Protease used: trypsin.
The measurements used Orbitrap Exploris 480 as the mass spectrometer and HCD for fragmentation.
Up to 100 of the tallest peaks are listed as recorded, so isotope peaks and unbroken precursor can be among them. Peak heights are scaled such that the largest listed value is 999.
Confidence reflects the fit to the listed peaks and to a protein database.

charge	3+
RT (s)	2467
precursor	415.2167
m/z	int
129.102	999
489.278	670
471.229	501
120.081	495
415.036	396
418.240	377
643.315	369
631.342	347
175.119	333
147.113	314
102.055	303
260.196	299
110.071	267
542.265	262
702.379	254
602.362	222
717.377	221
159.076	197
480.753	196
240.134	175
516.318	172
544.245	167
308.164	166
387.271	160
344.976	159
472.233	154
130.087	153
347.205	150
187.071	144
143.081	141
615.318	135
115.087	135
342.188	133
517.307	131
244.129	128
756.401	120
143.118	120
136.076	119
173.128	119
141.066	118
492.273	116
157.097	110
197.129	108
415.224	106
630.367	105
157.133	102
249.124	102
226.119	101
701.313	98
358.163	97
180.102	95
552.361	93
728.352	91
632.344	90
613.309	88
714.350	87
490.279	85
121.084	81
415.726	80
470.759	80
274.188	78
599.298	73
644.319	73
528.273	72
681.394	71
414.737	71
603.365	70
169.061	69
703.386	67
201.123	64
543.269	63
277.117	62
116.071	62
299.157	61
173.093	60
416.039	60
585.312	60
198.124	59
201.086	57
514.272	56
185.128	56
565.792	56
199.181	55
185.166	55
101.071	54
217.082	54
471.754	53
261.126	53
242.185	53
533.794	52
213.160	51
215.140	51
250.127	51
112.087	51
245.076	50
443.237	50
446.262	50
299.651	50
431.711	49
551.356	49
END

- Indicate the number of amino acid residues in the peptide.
  11 residues in total.

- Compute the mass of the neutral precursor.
  Neutral mass = 3 × (m/z − 1.00728) = 1242.628 Da.

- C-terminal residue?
  Arginine, written R.

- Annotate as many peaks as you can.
  175.119 → y1 +R
274.188 → y2 +V
387.271 → y3 +L
516.318 → y4 +E
631.342 → y5 +D
702.379 → y6 +A
342.188 → b3 +RAN
471.229 → b4 +E
542.265 → b5 +A
613.309 → b6 +A
756.401 → y7-NH3
443.237 → a4
514.272 → a5
585.312 → a6
102.055 → imm. E
112.087 → imm. R-NH3
472.233 → b4 M+1
543.269 → b5 M+1
632.344 → y5 M+1
703.386 → y6 M+1

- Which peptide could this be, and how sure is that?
  RANEAADELVR
P(correct): 99%
Could also be: nothing close

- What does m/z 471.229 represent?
  The annotation at m/z 471.229 is b4, which stands for the first 4 residues (RANE), charge 1+.

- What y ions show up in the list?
  y1, y2, y3, y4, y5 and y6.